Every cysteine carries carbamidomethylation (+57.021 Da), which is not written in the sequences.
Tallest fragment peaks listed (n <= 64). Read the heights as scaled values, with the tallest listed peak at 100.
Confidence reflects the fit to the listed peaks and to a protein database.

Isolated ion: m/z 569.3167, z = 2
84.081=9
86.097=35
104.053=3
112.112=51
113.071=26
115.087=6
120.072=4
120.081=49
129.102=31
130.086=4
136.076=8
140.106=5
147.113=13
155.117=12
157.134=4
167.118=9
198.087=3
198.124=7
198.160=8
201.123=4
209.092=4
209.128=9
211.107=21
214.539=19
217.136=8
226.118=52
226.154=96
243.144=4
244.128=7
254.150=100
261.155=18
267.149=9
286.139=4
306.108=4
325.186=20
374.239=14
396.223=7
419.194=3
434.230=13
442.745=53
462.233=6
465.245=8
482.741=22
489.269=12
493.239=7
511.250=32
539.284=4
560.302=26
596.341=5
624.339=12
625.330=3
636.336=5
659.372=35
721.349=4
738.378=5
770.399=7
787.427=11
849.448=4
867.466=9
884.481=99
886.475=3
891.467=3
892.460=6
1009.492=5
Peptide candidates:
1. [Delta:H(2)C(2)]-LNPQVADINK (80%)
Measured neutral mass: 1136.619 Da
Peak labels:
ion	m/z
y1	147.113
y2	261.155
y3	374.239
y4	489.269
y5	560.302
y6	659.372
y7	787.427
y8	884.481
y8^2	442.745
b1	140.106
b2	254.150
y1-H2O	129.102
y1-NH3	130.086
y2-H2O	243.144
y2-NH3	244.128
y7-NH3	770.399
y8-NH3	867.466
y8-NH3^2	434.230
b4-NH3	462.233
a1	112.112
a2	226.154
internal PQ-CO	198.124
internal PQ	226.118
internal VAD	286.139
internal PQV	325.186
internal PQVA	396.223
internal PQVAD	511.250
internal PQVADI	624.339
imm. K-NH3	84.081
imm. L/I	86.097

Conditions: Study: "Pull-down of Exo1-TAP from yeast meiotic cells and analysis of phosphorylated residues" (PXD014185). Organism(s): Saccharomyces cerevisiae. Sample conditions: strain: VBD2070; material: meiotic cells; genotype: ndt80 deletion, Exo1-TAP, inducible CDC5; treatment: CDC5 induction; time: 8 h 15 min in meiosis (1 h 15 min after CDC5 induction); medium: sporulation medium; extract: Exo1-TAP pull-down, excised gel band. Protease: trypsin. Setup: Q Exactive HF-X, HCD.